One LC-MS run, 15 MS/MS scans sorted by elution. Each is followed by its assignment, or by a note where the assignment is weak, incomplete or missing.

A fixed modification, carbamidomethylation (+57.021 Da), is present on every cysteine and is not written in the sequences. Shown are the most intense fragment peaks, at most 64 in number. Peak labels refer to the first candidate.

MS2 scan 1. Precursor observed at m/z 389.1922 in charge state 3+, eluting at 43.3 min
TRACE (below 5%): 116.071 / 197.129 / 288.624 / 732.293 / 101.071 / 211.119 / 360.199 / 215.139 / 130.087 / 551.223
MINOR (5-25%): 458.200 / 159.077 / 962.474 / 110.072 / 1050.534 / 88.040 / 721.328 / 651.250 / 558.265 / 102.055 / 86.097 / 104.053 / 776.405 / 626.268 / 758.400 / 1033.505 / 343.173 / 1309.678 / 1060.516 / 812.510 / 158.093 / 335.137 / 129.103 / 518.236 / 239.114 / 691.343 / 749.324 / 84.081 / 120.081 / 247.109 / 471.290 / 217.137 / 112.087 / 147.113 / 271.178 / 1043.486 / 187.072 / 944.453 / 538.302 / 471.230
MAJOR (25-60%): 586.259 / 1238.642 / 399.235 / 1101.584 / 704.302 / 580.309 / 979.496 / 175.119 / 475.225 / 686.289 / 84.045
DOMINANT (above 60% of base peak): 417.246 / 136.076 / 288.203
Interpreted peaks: y(1) (175.12), y(2) (288.20), y(3) (417.25), y(4) (580.31), y(7) (979.50), y(8) (1050.53), b(2) (187.07), b(3) (343.17), b(4) (458.20), b(5) (586.26), b(6) (749.32), y(1)-17 (158.09), y(2)-17 (271.18), y(3)-18 (399.24), y(5)-17 (691.34), y(7)-17 (962.47), y(8)-17 (1033.51), b(6)-17 (732.29), a(1) (88.04), a(2) (159.08), a(5) (558.27), a(6) (721.33), int. ARDQ (471.23), Imm-E-18 (84.05), Imm-L/I (86.10), Imm-Q (101.07), Imm-E (102.06), Imm-R-17 (112.09), Imm-Y (136.08)
Assignment: DARDQYEIR
Assignment confidence: firm, 99%
Monoisotopic mass: 1164.5523 Da; Share of listed intensity explained: 63%; Bonds covered: 8 of 8

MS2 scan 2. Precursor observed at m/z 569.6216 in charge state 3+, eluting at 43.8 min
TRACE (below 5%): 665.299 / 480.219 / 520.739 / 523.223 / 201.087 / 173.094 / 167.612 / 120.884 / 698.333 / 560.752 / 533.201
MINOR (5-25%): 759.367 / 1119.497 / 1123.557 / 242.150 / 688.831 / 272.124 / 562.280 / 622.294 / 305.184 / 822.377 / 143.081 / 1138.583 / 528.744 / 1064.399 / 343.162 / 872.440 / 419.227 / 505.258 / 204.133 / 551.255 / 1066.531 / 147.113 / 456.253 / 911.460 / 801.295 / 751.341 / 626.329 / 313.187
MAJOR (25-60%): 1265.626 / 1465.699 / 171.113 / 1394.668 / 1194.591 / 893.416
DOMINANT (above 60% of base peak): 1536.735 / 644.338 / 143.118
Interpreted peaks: y(1) (147.11), y(2) (204.13), y(3) (305.18), y(4) (419.23), y(6) (644.34), y(7) (759.37), y(8) (872.44), y(9)^2 (505.26), y(10) (1066.53), y(11) (1123.56), y(11)^2 (562.28), y(12) (1194.59), y(13) (1265.63), y(14) (1394.67), y(15) (1465.70), y(16) (1536.74), b(2) (171.11), b(3) (242.15), b(4) (313.19), y(6)-18 (626.33), y(14)-18^2 (688.83), a(2) (143.12), int. AA (143.08), int. AE-28 (173.09), int. AE (201.09), int. AAE (272.12), int. AAEA (343.16)
Assignment: AVAAEAAGGHLDPQNTGK
Assignment confidence: firm, 99%
Monoisotopic mass: 1705.8384 Da; Share of listed intensity explained: 80%; Bonds covered: 15 of 17

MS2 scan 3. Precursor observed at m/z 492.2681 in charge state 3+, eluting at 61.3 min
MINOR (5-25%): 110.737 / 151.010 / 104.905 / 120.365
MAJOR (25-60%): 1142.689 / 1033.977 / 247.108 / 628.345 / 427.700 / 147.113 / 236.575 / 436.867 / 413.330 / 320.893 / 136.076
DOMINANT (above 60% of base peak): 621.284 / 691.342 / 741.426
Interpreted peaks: y(1) (147.11), y(7) (621.28), b(6) (628.35), b(7) (741.43)
Assignment: RGETIALIGESGSGK
Assignment confidence: good, 90%
Monoisotopic mass: 1473.7787 Da; Share of listed intensity explained: 31%; Bonds covered: 4 of 14

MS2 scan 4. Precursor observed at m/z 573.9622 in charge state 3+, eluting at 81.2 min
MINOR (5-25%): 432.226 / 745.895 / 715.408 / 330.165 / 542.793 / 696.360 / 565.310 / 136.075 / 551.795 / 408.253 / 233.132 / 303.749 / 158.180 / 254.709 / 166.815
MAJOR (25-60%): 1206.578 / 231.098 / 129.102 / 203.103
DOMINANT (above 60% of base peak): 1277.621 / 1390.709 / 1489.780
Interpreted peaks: y(7)^2 (432.23), y(10) (1206.58), y(11) (1277.62), y(12) (1390.71), y(13) (1489.78), b(2) (231.10), b(3) (330.17), a(2) (203.10)
Assignment: TEVIALDDAGEQRFR
Assignment confidence: good, 90%
Monoisotopic mass: 1718.8588 Da; Share of listed intensity explained: 69%; Bonds covered: 5 of 14

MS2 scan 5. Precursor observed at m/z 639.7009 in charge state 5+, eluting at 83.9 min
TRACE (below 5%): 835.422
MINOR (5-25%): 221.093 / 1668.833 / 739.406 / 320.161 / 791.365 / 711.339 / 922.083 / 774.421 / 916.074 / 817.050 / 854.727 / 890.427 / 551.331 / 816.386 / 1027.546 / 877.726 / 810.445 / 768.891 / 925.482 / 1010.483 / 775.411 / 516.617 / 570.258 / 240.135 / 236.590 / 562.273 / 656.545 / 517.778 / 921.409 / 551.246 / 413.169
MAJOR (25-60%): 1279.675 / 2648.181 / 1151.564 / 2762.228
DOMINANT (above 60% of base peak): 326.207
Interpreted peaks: y(4) (551.33), y(6) (739.41), y(7) (810.45), y(8) (925.48), y(10) (1151.56), y(15)^2 (890.43), y(23) (2648.18), y(24) (2762.23), y(24)^3 (921.41), b(2) (221.09), b(3) (320.16), int. PEDA (413.17)
Assignment: YGVINSDGEELTHHQFDTPEDASTFTRK
Assignment confidence: good, 90%
Monoisotopic mass: 3193.4588 Da; Share of listed intensity explained: 39%; Bonds covered: 10 of 27

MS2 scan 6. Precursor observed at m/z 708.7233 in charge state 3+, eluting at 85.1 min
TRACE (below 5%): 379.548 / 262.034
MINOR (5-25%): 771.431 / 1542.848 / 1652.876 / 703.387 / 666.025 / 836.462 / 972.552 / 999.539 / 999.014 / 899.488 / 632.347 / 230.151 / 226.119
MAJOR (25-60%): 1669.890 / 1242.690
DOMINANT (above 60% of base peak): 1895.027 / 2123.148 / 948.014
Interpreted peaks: y(11) (1242.69), y(14)^2 (771.43), y(15) (1669.89), y(16)^2 (899.49), y(17) (1895.03), y(17)^2 (948.01), y(17)^3 (632.35), y(18)^3 (666.03), b(2) (230.15), y(15)-17 (1652.88), int. PQ (226.12)
Assignment: KTPQQALDTAVDRGNQLLR
Assignment confidence: good, 90%
Monoisotopic mass: 2123.1447 Da; Share of listed intensity explained: 67%; Bonds covered: 6 of 18

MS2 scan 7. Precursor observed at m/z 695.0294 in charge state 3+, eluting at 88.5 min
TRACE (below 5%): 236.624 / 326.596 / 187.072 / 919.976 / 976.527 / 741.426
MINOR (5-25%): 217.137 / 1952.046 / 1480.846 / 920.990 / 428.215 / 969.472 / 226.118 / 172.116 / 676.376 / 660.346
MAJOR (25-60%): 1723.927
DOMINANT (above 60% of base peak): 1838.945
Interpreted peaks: y(6) (660.35), y(13) (1480.85), y(16) (1723.93), y(17) (1838.95), y(17)^2 (919.98), y(18) (1952.05), y(18)^2 (976.53), a(2) (217.14), int. GE (187.07)
Assignment: MLDGGENPLRVQIGSNNIR
Assignment confidence: good, 90%
Monoisotopic mass: 2082.0640 Da; Share of listed intensity explained: 82%; Bonds covered: 5 of 18

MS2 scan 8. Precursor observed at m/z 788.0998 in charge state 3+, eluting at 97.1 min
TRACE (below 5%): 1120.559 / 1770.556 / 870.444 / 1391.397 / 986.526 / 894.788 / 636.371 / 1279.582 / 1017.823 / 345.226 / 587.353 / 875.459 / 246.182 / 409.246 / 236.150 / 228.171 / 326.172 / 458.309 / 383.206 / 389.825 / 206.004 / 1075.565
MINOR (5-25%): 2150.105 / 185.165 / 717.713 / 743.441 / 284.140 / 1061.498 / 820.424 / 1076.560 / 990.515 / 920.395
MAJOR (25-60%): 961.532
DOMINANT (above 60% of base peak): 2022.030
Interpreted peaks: y(2) (246.18), y(3) (409.25), y(5) (636.37), y(8) (961.53), y(9) (1076.56), y(15)^2 (820.42), y(18) (2022.03), y(19) (2150.11), y(19)^2 (1075.57), y(2)-18 (228.17), a(2) (185.17), int. PW (284.14), int. DPL (326.17), int. PWV (383.21)
Assignment: LVKPWVGGYTGKDPLDNIYVK
Assignment confidence: good, 90%
Monoisotopic mass: 2361.2733 Da; Share of listed intensity explained: 67%; Bonds covered: 8 of 20

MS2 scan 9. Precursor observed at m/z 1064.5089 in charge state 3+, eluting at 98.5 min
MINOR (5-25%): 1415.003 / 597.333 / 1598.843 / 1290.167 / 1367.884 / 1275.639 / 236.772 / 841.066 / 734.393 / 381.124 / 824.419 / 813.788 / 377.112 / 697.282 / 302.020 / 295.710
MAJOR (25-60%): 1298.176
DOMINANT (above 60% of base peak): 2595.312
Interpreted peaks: y(5) (597.33), y(6) (734.39), y(11) (1275.64), y(14) (1598.84), y(24) (2595.31), y(24)^2 (1298.18), b(3) (381.12), int. CTD (377.11)
Assignment: GYCTDPASGELDVNNPLIQNDLAHPQQPK
Assignment confidence: tentative, 60%
Other candidates: other, tentative, 40%

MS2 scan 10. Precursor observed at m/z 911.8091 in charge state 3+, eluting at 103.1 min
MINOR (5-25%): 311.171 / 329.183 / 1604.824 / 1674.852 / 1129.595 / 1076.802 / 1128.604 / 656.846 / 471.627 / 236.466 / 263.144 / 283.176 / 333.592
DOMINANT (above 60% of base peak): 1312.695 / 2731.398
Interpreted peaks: y(10) (1128.60), y(12) (1312.70), y(12)^2 (656.85), y(15) (1674.85), b(4) (329.18), b(4)-18 (311.17)
Assignment: GASIITTSSIQAYQPSPHLLDYAATK
Assignment confidence: tentative, 60%
Other candidates: other, tentative, 40%

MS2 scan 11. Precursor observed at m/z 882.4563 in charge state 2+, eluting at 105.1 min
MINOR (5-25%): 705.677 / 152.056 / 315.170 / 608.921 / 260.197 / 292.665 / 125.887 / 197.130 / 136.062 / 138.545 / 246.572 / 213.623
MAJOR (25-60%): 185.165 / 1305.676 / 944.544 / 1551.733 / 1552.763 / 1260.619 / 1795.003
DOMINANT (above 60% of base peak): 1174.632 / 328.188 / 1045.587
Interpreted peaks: y(2) (260.20), y(9) (944.54), y(10) (1045.59), y(11) (1174.63), y(12) (1305.68), y(14) (1551.73), b(3) (328.19), a(2) (185.17)
Assignment: VIDMMETGSNDVLVIK
Assignment confidence: good, 90%
Monoisotopic mass: 1762.8845 Da; Share of listed intensity explained: 62%; Bonds covered: 7 of 15

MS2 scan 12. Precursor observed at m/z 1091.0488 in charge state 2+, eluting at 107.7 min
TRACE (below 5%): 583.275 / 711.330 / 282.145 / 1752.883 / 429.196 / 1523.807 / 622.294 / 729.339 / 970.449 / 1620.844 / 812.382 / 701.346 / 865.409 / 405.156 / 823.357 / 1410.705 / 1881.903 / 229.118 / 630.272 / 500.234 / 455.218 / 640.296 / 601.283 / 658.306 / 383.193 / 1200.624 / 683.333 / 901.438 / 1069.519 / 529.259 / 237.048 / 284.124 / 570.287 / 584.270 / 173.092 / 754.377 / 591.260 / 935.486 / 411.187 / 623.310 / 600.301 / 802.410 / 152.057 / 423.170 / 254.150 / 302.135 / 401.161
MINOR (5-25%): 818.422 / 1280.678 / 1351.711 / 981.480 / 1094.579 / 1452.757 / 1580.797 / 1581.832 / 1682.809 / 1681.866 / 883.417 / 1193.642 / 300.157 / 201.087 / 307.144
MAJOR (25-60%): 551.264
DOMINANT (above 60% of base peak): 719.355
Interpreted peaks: y(2) (307.14), y(4) (551.26), y(5) (622.29), y(6) (719.36), y(7) (818.42), y(8) (981.48), y(9) (1094.58), y(10) (1193.64), y(11) (1280.68), y(12) (1351.71), y(13) (1452.76), y(14) (1523.81), y(15) (1580.80), y(16) (1681.87), y(17) (1752.88), b(2) (201.09), b(3) (300.16), b(4) (429.20), b(5) (500.23), b(6) (601.28), b(7) (658.31), b(8) (729.34), b(10) (901.44), b(13) (1200.62), b(3)-18 (282.15), b(4)-18 (411.19), b(6)-18 (583.28), b(7)-18 (640.30), b(8)-18 (711.33), b(9)-18 (812.38), b(10)-18 (883.42), b(11)-18 (970.45), b(12)-18 (1069.52), a(2) (173.09), a(8) (701.35), int. VE (229.12), int. EAT-18 (284.12), int. EAT (302.14), int. PFC (405.16)
Assignment: EAVEATGATASVIYVPAPFCK
Assignment confidence: firm, 99%
Monoisotopic mass: 2180.0824 Da; Share of listed intensity explained: 85%; Bonds covered: 17 of 20

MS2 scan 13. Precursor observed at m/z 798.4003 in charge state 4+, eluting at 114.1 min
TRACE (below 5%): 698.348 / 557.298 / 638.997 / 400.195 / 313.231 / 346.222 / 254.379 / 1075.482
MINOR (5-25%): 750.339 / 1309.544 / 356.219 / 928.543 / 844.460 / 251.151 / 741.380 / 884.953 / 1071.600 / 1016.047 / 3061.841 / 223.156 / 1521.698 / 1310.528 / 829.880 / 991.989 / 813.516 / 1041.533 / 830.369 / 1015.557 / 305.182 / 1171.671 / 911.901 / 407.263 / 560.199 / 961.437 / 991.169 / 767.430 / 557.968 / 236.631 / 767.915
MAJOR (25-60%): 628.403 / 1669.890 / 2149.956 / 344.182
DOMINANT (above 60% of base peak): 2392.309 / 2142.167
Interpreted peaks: y(3) (305.18), y(6) (628.40), y(8) (813.52), y(8)^2 (407.26), y(9) (928.54), y(15) (1669.89), y(15)^3 (557.30), b(6) (750.34), b(11) (1309.54), b(13) (1521.70), b(14)^2 (829.88), b(18) (2149.96), b(18)^2 (1075.48), b(7)-17 (830.37), int. VHY (400.20), int. PESMD (560.20)
Assignment: DDSRYLPESMDIVHYVDNLDGKPLLTGK
Assignment confidence: good, 90%
Monoisotopic mass: 3189.5652 Da; Share of listed intensity explained: 36%; Bonds covered: 9 of 27

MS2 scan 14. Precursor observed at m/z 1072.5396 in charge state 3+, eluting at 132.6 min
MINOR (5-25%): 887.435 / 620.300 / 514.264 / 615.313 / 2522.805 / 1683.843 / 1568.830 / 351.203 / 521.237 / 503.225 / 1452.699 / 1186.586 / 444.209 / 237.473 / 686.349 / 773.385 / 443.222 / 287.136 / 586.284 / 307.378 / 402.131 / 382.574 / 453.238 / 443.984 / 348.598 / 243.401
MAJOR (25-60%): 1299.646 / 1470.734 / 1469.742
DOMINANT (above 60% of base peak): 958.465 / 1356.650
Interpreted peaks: y(3) (351.20), y(4) (514.26), y(5) (615.31), y(6) (686.35), y(7) (773.39), y(8) (887.44), y(8)^2 (444.21), y(9) (958.47), y(12) (1299.65), y(13) (1356.65), y(14) (1469.74), y(15) (1568.83), y(16) (1683.84), b(5) (521.24), b(6) (620.30), y(14)-17 (1452.70), b(5)-18 (503.23), b(13)-18 (1186.59), int. SQA (287.14), y(14)+i (1470.73)
Assignment: SFSQAVSGLNAAATNLDVIGNNIANSATYGFK
Assignment confidence: good, 90%
Monoisotopic mass: 3214.5895 Da; Share of listed intensity explained: 84%; Bonds covered: 14 of 31

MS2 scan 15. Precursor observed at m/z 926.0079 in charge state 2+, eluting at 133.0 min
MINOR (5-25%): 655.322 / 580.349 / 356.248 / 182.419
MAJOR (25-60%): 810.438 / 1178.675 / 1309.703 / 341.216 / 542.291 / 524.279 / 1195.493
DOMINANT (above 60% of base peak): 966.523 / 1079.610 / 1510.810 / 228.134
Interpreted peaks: b(3) (341.22), b(12) (1510.81)
Assignment: IVQRIAWCQQQVPPK
Assignment confidence: tentative, 60%
Other candidates: other, tentative, 40%

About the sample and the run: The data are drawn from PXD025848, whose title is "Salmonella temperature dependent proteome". Species: Salmonella enterica subsp. enterica serovar Typhimurium str. 14028S. Conditions of this sample: strain: 14028s (NCTC 12023); genotype: wild type; material: whole cell lysate; treatment: growth temperature 20 °C; medium: LB medium. The sample was digested using trypsin. The data come from Q Exactive.